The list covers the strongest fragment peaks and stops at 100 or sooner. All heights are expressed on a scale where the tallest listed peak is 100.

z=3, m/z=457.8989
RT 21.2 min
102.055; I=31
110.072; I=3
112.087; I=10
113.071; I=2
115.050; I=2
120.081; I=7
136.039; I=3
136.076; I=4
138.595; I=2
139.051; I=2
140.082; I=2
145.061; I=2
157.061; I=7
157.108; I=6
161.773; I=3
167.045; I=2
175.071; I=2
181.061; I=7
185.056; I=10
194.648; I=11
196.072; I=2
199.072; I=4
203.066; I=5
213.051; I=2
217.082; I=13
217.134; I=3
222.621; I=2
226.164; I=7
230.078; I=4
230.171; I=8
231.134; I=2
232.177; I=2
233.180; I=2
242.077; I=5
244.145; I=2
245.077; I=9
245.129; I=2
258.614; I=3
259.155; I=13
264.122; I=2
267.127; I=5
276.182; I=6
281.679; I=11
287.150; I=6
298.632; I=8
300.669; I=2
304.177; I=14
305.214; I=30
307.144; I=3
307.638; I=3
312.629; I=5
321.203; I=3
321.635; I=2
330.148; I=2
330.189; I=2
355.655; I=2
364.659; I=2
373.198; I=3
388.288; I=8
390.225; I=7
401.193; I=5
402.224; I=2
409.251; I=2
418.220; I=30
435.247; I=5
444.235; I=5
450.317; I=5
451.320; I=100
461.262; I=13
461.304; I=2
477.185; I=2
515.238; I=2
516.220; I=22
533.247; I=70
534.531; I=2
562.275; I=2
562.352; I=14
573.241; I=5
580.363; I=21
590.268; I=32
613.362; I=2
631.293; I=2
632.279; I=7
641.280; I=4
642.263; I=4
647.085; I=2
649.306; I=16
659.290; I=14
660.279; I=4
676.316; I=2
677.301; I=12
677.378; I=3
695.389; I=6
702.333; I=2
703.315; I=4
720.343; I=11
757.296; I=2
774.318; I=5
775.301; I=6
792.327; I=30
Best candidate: RFNDGSDEK[TMTpro]
Certainty: 99%
Mods: a TMTpro tag on K9
Bonds covered: 7 of 8
Species: Homo sapiens
Neutral mass: 1370.675 Da
Residues the ladder does not order: R1-F2
Identified fragments: imm(E) 102.06; imm(R-NH3) 112.09; imm(F) 120.08; int. GS 145.06; int. SD-CO 175.07; int. SD-H2O 185.06; int. SD 203.07; int. DE-CO 217.08; y1++ 226.16; int. ND 230.08; int. DE 245.08; b4-NH3++ 258.61; b4++ 267.13; a2 276.18; y2-H2O++ 281.68; b2-NH3 287.15; b2 304.18; tag ion 305.21; b6-H2O++ 330.15; a3 390.23; b3-NH3 401.19; b3 418.22; y1 451.32; b4-H2O 515.24; b4-NH3 516.22; b4 533.25; a5 562.28; y2-H2O 562.35; b5-NH3 573.24; y2 580.36; b5 590.27; a6 649.31; b6-H2O 659.29; b6-NH3 660.28; b6 677.30; y3-H2O 677.38; y3 695.39; b7-H2O 774.32; b7-NH3 775.30; b7 792.33

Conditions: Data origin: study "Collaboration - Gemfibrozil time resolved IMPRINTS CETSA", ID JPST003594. Origin (species): Homo sapiens. Experimental condition: strain: PC3; fraction: 17. The peptides come from proteins digested with trypsin. Mass spectrometer Q Exactive, fragmentation HCD.